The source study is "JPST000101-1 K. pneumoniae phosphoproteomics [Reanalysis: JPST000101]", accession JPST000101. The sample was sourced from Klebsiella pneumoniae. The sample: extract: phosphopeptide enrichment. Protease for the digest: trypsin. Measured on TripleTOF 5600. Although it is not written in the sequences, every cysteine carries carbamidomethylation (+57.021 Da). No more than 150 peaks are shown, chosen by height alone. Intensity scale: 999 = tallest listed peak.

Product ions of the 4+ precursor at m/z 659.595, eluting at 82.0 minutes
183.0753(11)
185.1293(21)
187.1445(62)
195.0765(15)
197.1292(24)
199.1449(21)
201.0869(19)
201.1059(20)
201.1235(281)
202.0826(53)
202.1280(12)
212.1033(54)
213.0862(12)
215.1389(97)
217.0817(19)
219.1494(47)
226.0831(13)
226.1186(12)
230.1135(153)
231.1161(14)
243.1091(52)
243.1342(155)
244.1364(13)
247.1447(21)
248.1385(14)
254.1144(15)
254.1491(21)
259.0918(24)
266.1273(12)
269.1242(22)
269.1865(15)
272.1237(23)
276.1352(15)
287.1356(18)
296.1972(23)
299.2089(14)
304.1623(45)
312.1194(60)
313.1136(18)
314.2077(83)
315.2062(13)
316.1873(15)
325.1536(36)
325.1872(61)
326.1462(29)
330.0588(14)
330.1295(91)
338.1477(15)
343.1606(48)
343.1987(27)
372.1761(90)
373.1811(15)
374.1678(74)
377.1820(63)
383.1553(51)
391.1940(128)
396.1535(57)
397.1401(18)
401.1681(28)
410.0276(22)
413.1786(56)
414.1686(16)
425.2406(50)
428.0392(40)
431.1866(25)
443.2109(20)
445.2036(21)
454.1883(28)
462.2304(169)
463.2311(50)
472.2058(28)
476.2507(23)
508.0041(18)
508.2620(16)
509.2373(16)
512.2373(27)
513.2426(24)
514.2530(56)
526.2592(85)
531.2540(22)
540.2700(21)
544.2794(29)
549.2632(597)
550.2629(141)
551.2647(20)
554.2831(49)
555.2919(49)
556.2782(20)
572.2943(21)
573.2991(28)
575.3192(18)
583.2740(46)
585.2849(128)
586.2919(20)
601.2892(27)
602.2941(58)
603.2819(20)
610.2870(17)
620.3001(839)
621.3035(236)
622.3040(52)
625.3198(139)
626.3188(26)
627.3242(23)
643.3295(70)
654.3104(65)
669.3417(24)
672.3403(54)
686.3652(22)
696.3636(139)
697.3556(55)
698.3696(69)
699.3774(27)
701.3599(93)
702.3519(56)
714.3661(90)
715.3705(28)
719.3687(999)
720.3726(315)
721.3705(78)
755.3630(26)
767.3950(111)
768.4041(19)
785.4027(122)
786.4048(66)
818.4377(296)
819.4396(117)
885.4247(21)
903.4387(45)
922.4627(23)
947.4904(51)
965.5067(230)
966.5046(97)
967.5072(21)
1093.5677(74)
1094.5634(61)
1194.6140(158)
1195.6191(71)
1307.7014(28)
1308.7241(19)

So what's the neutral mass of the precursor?
It is 2634.351 Da, since (m/z − 1.00728) × 4 gives that value.

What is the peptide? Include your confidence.
SIIEEAAAISNQTITQFVVASASER, probability 0.99

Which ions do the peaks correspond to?
183.0753 internal-EA-H2O, 185.1293 internal-AI, 187.1445 internal-TI-CO, 197.1292 internal-TI-H2O, 199.1449 internal-VV, 201.0869 internal-EA, 201.1235 b2, 202.0826 internal-SN, 202.1280 b2 iso1, 212.1033 internal-QT-H2O, 215.1389 internal-TI, 217.0817 internal-SE, 219.1494 internal-FV-CO, 230.1135 internal-QT, 231.1161 internal-QT iso1, 243.1091 internal-NQ, 243.1342 internal-IE, 244.1364 internal-IE iso1, 247.1447 internal-FV, 248.1385 internal-QF-CO, 254.1144 internal-EAA-H2O, 259.0918 internal-EE, 266.1273 y5-H2O 2+, 272.1237 internal-EAA, 276.1352 internal-QF, 287.1356 y2-NH3, 296.1972 b3-H2O, 304.1623 y2, 312.1194 internal-EEA-H2O, 314.2077 b3, 316.1873 internal-TIT, 325.1872 internal-QTI-H2O, 330.1295 internal-EEA, 343.1606 internal-EAAA, 343.1987 internal-QTI, 372.1761 internal-IEE, 373.1811 y3-H2O, 374.1678 y3-NH3, 377.1820 internal-TQF, 391.1940 y3, 401.1681 internal-EEAA, 425.2406 b4-H2O, 431.1866 internal-SNQT, 443.2109 internal-IEEA, 445.2036 y4-NH3, 462.2304 y4, 463.2311 y4 iso1, 476.2507 internal-TQFV, 531.2540 y5-H2O, 549.2632 y5, 550.2629 y5 iso1, 551.2647 y5 iso2, 554.2831 b5-H2O, 572.2943 b5, 602.2941 y6-H2O, 620.3001 y6, 621.3035 y6 iso1, 622.3040 y6 iso2, 625.3198 b6-H2O, 626.3188 b6-H2O iso1, 643.3295 b6, 696.3636 b7-H2O, 701.3599 y7-H2O, 714.3661 b7, 715.3705 b7 iso1, 719.3687 y7, 720.3726 y7 iso1, 721.3705 y7 iso2, 767.3950 b8-H2O, 768.4041 b8-H2O iso1, 785.4027 b8, 786.4048 b8 iso1, 818.4377 y8, 819.4396 y8 iso1, 947.4904 y9-H2O, 965.5067 y9, 966.5046 y9 iso1, 967.5072 y9 iso2, 1093.5677 y10, 1094.5634 y10 iso1, 1194.6140 y11, 1195.6191 y11 iso1, 1307.7014 y12